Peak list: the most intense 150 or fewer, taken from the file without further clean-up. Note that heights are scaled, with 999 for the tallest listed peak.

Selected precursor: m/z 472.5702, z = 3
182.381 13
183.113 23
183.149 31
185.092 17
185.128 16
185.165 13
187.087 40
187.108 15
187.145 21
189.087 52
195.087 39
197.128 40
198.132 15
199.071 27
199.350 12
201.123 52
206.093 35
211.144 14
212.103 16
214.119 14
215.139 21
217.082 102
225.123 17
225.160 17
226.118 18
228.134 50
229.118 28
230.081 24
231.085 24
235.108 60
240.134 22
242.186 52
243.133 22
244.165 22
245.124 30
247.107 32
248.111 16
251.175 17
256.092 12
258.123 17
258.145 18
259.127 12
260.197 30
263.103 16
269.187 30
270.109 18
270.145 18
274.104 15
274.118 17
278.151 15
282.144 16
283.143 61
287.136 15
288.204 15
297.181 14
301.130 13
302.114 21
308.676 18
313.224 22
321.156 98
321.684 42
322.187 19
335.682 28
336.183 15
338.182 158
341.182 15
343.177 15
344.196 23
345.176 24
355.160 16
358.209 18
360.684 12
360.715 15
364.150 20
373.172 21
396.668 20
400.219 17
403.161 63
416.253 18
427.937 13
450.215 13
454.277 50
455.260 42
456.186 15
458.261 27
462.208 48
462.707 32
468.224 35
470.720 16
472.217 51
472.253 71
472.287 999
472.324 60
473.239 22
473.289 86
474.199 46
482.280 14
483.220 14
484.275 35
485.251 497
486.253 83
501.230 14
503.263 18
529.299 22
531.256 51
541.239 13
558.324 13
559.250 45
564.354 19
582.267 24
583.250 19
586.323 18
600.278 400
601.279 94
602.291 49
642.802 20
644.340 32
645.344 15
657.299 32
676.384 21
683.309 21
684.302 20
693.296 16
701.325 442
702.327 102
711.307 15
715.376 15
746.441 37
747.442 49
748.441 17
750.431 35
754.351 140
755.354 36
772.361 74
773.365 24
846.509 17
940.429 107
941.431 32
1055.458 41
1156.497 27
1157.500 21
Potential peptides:
#1 IKTDWATDFYR (confidence 99%)
Formula: C66H94N16O19
Explained intensity: 48%
Cleavages seen: 7 of 10
Protein: CRISPR-associated protein, CT1973 family (CT1973, Q8KB25)
Protein positions: 156-166
Measured neutral mass: 1414.689 Da
Stretches of unproven order: I1-K2, T3-D4, Y10-R11
Assigned peaks:
  485.25 y3
  701.33 y5
  600.28 y4
  338.18 y2
  754.35 y6-H2O
  940.43 y7-H2O
  702.33 y5+i
  217.08 int. TD
  321.16 y2-NH3
  601.28 y4+i
  486.25 y3+i
  772.36 y6
  403.16 int. TDW
  235.11 int. DF-CO
  189.09 int. TD-CO
  242.19 b2
  531.26 b9-NH3^2
  474.20 int. TDWA
  1055.46 y8-H2O
  755.35 y6-H2O+i
  468.22 y3-NH3
  941.43 y7-H2O+i
  644.34 b5
  458.26 b4
  1156.50 y9-H2O
  199.07 int. TD-H2O
  345.18 int. KTD
  773.37 y6+i
  582.27 y4-H2O
  302.11 int. DW
  1157.50 y9-H2O+i
  683.31 y5-H2O
  364.15 int. TDF
  642.80 y10-H2O^2
  684.30 y5-NH3
  583.25 y4-NH3
  274.12 int. DW-CO
  258.12 int. WA
  225.16 b2-NH3
  263.10 int. DF
  470.72 y7-H2O^2
  715.38 b6
  645.34 b5+i

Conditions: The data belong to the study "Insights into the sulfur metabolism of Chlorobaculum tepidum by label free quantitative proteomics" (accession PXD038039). Material from Chlorobaculum tepidum TLS was analysed. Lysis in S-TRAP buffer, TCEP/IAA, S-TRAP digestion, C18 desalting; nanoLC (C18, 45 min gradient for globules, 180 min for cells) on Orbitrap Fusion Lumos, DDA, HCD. Recorded for this sample: material: whole cell lysate; time: 20 hours post incubation. Protease: trypsin. Fragmentation: HCD.